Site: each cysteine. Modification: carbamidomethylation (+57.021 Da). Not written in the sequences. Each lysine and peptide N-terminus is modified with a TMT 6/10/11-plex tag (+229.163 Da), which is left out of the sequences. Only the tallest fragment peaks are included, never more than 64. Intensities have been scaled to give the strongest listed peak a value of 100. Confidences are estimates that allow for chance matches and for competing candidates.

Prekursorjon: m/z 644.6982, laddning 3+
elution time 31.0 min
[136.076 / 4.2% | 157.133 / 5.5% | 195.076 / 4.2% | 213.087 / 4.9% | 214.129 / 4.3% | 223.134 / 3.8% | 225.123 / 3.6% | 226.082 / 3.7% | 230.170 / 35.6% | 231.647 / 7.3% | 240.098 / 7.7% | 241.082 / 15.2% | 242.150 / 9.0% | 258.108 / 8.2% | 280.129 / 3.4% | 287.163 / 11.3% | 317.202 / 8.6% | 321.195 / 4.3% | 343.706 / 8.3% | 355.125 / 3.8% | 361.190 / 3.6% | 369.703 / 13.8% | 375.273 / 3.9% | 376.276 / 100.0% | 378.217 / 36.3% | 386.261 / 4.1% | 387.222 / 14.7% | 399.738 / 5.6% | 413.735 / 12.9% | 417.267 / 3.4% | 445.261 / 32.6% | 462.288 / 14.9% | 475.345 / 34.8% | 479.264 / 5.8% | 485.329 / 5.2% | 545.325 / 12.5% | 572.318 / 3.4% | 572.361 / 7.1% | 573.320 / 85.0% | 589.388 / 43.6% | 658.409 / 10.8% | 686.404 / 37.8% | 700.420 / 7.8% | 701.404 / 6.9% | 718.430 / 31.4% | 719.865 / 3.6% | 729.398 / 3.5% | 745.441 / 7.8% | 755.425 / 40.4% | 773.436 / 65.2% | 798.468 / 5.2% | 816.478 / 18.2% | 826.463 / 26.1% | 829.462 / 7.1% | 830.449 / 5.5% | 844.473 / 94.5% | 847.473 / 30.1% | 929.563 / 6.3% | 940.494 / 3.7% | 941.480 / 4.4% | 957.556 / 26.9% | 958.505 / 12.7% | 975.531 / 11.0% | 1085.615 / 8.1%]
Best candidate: SQQLSALQEENVK (confident, 99%)
Mods: only the fixed ones
Chemical formula: C77[13C]8H144N20[15N]2O28
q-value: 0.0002
Observed mass: 1931.073 Da
Marked peaks: 230.17 (intact tag), 240.10 (internal QE-H2O), 242.15 (internal QL), 258.11 (internal QE), 317.20 (b1), 376.28 (y1), 417.27 (a2), 445.26 (b2), 475.35 (y2), 479.26 (y6-H2O 2+), 545.33 (a3), 572.36 (y3-NH3), 573.32 (b3), 589.39 (y3), 658.41 (a4), 686.40 (b4), 700.42 (y4-H2O), 701.40 (y4-NH3), 718.43 (y4), 745.44 (a5), 755.43 (b5-H2O), 773.44 (b5), 816.48 (a6), 826.46 (b6-H2O), 829.46 (y5-H2O), 830.45 (y5-NH3), 844.47 (b6), 847.47 (y5), 929.56 (a7), 957.56 (b7), 958.51 (y6-NH3), 975.53 (y6), 1085.62 (b8)

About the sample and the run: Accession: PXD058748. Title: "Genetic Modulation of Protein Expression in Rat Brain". The sample analysed here came from Rattus norvegicus. Experimental condition: material: whole brain. Proteins were cut into peptides with trypsin. Tandem mass spectra were obtained on Orbitrap Fusion by means of HCD fragmentation.